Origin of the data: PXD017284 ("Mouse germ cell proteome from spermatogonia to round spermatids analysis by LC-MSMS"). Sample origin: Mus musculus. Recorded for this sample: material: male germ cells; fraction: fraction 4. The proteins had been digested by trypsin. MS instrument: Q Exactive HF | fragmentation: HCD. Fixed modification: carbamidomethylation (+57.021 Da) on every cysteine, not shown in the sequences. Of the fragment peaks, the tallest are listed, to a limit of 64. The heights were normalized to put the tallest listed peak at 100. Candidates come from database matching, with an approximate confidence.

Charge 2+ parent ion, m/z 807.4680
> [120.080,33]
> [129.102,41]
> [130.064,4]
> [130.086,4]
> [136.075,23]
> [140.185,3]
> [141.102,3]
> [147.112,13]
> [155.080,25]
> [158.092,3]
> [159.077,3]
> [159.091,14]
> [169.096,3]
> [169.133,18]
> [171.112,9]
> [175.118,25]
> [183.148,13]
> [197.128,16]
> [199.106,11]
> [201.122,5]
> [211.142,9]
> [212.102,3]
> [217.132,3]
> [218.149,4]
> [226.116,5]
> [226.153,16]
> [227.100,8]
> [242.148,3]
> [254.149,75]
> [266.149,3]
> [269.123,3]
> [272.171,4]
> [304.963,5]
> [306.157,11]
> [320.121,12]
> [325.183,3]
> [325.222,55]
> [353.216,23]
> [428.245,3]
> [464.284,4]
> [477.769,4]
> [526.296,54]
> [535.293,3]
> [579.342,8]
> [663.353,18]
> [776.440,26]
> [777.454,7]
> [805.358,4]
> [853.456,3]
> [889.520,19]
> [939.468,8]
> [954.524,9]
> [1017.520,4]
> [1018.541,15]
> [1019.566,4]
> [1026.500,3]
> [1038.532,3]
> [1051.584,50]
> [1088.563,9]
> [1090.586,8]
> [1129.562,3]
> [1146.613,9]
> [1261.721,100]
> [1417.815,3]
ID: VPGVPLPPEIQLAQR, 90%
Modified residues: none
Elemental formula: C74H124N20O20
Precursor mass error: -5.3 ppm
Explained intensity: 58%
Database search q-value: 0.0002
From protein: Ribosomal RNA processing protein 1 homolog A (Rrp1, P56183)
Residues whose order the peaks leave open: V1-P2, P5-L6, P8-Q14
Peak identities: 175.12 [y1], 954.52 [y8], 477.77 [y8²⁺], 1051.58 [y9], 526.30 [y9²⁺], 1261.72 [y11], 1417.82 [y13], 197.13 [b2], 254.15 [b3], 353.22 [b4], 158.09 [y1-NH3], 169.13 [a2], 226.15 [a3], 325.22 [a4], 155.08 [int. PG], 183.15 [int. PL-CO], 199.11 [int. PE-CO], 211.14 [int. PL], 227.10 [int. PE], 242.15 [int. IQ], 464.28 [int. PGVPL]